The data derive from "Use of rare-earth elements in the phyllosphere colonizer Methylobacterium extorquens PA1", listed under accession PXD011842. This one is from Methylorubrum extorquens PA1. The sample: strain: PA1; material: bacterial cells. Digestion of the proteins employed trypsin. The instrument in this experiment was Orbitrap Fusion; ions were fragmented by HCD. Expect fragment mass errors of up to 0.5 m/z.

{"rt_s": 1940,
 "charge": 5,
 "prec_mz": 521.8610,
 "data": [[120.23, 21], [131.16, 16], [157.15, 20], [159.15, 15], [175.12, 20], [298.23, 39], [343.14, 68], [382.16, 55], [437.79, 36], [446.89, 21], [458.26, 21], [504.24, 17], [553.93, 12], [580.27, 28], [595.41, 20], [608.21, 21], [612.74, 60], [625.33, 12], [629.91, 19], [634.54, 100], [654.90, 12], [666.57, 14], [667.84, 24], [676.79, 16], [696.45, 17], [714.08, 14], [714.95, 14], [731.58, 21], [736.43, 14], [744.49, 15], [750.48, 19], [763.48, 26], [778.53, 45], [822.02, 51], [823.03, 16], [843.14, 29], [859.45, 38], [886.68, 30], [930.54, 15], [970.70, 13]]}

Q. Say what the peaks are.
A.
120.23: Imm-F
131.16: a2
157.15: y1-18
159.15: b2
175.12: y1
298.23: y5^2+
343.14: y3
382.16: y7^2+
458.26: y4
504.24: y9^2+ or b10-18^2+
553.93: y10^2+
595.41: y5
612.74: y16^3+
666.57: y6
667.84: b13-18^2+
676.79: b13^2+
750.48: b14^2+
763.48: y7
970.70: b18^2+

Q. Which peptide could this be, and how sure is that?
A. ASETGRPARVEPTFVDEPAHDPAR (prob. 0.99)

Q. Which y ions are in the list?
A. y1, y3, y4, y5, y6, y7, y10 and y16.

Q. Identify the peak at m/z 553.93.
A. m/z 553.93 is labelled y10^2+, which refers to the last 10 residues (VDEPAHDPAR), charge 2+.

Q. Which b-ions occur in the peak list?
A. b2, b13, b14 and b18.